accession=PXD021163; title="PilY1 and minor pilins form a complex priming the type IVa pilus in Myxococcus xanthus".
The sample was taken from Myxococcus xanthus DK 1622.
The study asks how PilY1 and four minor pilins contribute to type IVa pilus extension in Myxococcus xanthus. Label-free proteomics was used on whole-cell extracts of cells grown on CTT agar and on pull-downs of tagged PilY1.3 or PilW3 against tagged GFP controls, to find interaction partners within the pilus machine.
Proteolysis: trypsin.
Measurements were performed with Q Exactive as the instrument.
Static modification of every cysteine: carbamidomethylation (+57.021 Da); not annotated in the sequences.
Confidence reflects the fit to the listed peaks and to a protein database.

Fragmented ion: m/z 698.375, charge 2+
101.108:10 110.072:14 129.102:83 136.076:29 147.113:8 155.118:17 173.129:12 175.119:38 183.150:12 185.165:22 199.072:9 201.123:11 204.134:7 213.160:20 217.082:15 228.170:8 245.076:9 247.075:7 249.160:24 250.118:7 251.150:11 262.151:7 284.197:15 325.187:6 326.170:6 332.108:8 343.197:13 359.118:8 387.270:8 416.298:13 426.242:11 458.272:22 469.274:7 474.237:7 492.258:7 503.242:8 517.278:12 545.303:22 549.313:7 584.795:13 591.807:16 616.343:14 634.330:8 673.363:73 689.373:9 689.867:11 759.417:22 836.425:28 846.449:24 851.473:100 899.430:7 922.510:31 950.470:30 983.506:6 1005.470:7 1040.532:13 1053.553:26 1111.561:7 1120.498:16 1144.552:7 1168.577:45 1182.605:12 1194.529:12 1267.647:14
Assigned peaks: 175.12 [y(1) +R] | 387.27 [y(3) +VL] | 851.47 [y(7)] | 426.24 [y(7)(2+)] | 922.51 [y(8) +A] | 1053.55 [y(9) +M] | 1168.58 [y(10) +D] | 584.80 [y(10)(2+)] | 1267.65 [y(11) +V] | 634.33 [y(11)(2+)] | 228.17 [b(2) +KV] | 343.20 [b(3) +D] | 474.24 [b(4) +M] | 325.19 [b(3)-H2O] | 326.17 [b(3)-NH3] | 101.11 [a(1)] | 689.37 [parent-H2O(2+)] | 689.87 [parent-NH3(2+)] | 110.07 [immonium H]
Top hit: KVDMAPTHEVLR
Match probability: 0.99
Calculated monoisotopic mass: 1394.7340 Da; Matched intensity: 34%; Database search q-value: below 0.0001; Protein: Lipoprotein (MXAN_2792, Q1D8L4); Organism: Myxococcus xanthus; Stretches of unproven order: P6-E9, V10-L11